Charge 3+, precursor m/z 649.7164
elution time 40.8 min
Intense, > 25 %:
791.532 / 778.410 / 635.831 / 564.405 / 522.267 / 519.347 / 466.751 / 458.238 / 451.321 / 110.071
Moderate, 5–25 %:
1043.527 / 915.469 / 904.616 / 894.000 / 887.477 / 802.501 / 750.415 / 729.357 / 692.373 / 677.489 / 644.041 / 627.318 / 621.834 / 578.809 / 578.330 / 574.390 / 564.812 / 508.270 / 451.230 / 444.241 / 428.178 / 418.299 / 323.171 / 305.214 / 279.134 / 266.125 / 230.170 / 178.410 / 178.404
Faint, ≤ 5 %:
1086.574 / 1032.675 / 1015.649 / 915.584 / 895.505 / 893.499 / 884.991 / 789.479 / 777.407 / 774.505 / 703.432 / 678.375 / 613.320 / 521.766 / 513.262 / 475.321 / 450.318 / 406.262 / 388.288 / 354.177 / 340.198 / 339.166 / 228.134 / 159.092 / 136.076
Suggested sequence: (tmtpro)-LC(cam)AEHQINLIK(tmtpro), probability 99%
Modifications: a TMTpro tag on the N-terminus, carbamidomethylation on C2 and a TMTpro tag on K11
Error: +0.3 ppm
Protein match: Small ribosomal subunit protein eS12 (RPS12, P25398)
Protein positions: 68-78
Measured neutral mass: 1946.127 Da
Fragment annotation:
* 110.071 = immonium H
* 228.134 = int. IN
* 266.125 = int. HQ
* 305.214 = cleaved tag
* 418.299 = b1
* 451.321 = y1
* 458.238 = b5^2
* 513.262 = b6-18^2
* 522.267 = b6^2
* 564.405 = y2
* 578.330 = b2
* 578.809 = b7^2
* 627.318 = b8-17^2
* 635.831 = b8^2
* 644.041 = precursor-17^3
* 677.489 = y3
* 692.373 = b9^2
* 750.415 = a4
* 774.505 = y4-17
* 778.410 = b4
* 791.532 = y4
* 887.477 = a5
* 904.616 = y5
* 915.469 = b5
* 1015.649 = y6-17
* 1032.675 = y6
* 1043.527 = b6

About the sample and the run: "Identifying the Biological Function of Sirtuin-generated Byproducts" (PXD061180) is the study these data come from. The sample was prepared from Homo sapiens. Experimental condition: strain: HCT116; material: cell lysate; extract: soluble fraction after 48-58 °C heat gradient; multiplexed treatments: water control, O-acetyl-ADP-ribose, ADP-ribose, nicotinamide, NAD, AMP (1 mM each). Proteolysis was carried out with trypsin. How were the spectra acquired? On Orbitrap Fusion Lumos, using HCD.